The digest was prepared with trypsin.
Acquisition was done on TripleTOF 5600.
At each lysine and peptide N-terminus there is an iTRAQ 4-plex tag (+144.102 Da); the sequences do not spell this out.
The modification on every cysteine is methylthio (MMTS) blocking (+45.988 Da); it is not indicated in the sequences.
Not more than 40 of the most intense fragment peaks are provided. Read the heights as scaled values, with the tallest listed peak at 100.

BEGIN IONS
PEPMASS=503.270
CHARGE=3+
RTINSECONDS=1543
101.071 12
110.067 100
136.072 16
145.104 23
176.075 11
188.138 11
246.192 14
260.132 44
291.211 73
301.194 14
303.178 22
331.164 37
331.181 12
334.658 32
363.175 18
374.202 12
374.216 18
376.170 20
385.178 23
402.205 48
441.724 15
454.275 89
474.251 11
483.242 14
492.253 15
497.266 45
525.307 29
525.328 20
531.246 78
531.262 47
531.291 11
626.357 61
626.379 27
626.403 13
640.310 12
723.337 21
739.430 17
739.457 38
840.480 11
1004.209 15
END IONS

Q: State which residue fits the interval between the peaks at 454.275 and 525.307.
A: The separation is 71.032, consistent with alanine (A) at residue mass 71.037.

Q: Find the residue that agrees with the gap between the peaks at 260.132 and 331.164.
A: Observed difference: 71.032. Matching residue: alanine (A). Residue mass: 71.037.

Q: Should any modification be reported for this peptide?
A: No modification to report.

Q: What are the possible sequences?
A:
1. DAAEHTLTAYK, probability 99%

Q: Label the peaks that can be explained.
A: 454.275 y(2)+ | 531.246 b(4)+ | 291.211 y(1)+ | 626.357 y(4)+ | 402.205 b(3)+ | 497.266 parent-H2O+++ | 260.132 b(1)+ | 739.457 y(5)+ | 331.164 b(2)+ | 334.658 b(5)++ | 525.307 y(3)+ | 385.178 b(6)++ | 303.178 a(2)+ | 376.170 b(6)-H2O++ | 374.216 a(3)+ | 136.072 immonium Y | 441.724 b(7)++ | 492.253 b(8)++ | 483.242 b(8)-H2O++ | 840.480 y(6)+

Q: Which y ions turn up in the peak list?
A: y1, y2, y3, y4, y5 and y6.

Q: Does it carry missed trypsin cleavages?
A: No, none.

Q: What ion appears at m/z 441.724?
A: That peak, m/z 441.724, is b(7)++: the first 7 residues (DAAEHTL), charge 2+.